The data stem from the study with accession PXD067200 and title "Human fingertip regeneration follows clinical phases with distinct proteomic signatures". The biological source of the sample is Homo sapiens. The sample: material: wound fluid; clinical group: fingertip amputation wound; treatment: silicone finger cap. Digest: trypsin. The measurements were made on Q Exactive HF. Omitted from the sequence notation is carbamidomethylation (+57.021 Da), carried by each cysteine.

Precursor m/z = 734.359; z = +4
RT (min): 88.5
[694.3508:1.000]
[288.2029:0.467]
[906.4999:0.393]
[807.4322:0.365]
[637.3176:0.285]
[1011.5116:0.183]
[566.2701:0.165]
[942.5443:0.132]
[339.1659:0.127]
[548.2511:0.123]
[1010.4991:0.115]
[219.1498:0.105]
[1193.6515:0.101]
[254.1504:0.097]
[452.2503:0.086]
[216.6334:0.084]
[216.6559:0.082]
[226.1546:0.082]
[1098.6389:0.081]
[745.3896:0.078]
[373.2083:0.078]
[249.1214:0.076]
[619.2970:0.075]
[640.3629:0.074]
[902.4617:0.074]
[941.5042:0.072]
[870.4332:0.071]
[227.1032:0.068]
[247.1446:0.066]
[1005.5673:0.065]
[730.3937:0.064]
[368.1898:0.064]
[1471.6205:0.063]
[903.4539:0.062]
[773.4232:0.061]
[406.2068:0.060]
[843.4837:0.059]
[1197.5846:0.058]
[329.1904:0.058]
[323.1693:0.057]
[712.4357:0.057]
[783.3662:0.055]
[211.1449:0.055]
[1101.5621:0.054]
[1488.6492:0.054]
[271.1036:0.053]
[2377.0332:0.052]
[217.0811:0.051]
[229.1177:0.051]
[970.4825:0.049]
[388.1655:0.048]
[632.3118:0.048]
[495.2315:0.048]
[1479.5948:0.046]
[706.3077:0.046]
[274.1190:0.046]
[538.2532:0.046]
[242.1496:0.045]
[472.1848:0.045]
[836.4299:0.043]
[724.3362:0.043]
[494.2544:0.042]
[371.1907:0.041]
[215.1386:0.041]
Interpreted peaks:
- y2 +LR, 288.2029
- y6, 694.3508
- y7 +L, 807.4322
- y8 +V, 906.4999
- y9 +V, 1005.5673
- y11 +ST, 1193.6515
- b2 +FV, 247.1446
- b4 +M[Oxidation]T, 495.2315
- b5 +A, 566.2701
- b7 +AS, 724.3362
- b13, 1488.6492
- y6-NH3++, 339.1659
- y16-NH3++, 836.4299
- b5-H2O, 548.2511
- b6-H2O, 619.2970
- b13-NH3, 1471.6205
- a2, 219.1498
- DL internal, 229.1177
- LGA internal, 242.1496
- PGV internal, 254.1504
- NPGV internal, 368.1898
Potential peptides:
- FVM[Oxidation]TAASCFQSQNPGVSTVVLGAYDLR (0.90)
Chemical formula: C128H200N34O41S2
Matched intensity: 54%
Bond coverage: 11 of 26
Organism: Homo sapiens
Order taken from the database: F1-V2, M3-T4, A6-S7, C8-N13, P14-V16, S17-T18, G22-D25, L26-R27